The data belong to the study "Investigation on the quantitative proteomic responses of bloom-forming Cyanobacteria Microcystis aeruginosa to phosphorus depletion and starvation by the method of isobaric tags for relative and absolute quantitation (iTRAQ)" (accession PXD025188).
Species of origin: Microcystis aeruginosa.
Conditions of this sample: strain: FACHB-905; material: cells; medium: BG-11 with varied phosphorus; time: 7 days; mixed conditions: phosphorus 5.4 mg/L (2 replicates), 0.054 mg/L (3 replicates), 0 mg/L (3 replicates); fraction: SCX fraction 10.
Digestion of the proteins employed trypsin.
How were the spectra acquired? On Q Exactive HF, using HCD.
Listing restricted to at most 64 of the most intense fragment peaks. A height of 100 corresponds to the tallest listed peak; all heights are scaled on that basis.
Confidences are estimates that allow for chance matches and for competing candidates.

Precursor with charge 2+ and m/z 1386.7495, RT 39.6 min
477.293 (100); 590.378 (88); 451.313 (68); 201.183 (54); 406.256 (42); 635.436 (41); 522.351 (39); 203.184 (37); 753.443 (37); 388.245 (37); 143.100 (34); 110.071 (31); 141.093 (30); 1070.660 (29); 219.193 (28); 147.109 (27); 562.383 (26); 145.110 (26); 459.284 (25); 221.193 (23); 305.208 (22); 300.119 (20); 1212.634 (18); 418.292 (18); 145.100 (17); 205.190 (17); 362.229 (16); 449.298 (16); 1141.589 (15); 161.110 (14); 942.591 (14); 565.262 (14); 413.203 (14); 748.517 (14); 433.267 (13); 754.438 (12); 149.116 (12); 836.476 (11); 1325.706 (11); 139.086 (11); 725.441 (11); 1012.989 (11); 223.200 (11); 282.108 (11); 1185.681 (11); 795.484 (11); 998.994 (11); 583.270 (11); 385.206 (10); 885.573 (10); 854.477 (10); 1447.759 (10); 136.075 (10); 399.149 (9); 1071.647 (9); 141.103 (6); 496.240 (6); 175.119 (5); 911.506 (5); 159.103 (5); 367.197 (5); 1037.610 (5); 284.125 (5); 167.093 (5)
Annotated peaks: 451.313 y1; 522.351 y2; 635.436 y3; 748.517 y4; 885.573 y5; 942.591 y6; 1070.660 y8; 1185.681 y9; 1447.759 y11; 406.256 b1; 477.293 b2; 590.378 b3; 753.443 b4; 854.477 b5; 911.506 b6; 1141.589 b8; 1212.634 b9; 1325.706 b10; 1012.989 b17++; 459.284 b2-H2O; 836.476 b5-H2O; 449.298 a2; 562.383 a3; 725.441 a4; 110.071 H immonium; 136.075 Y immonium; 305.208 cleaved tag
Peptide matches:
- [iTRAQ8plex]-TAIYTGTEAIFDDGAGHILAK[iTRAQ8plex], almost certain, 99%
Modified residues: an iTRAQ 8-plex tag on the N-terminus and an iTRAQ 8-plex tag on K21; Molecular formula: C111[13C]14H198N30[15N]2O38; Theoretical neutral mass: 2771.4955 Da; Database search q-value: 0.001; Taxon: Microcystis aeruginosa; Residues whose order the peaks leave open: T7-E8, F11-D12, G14-A15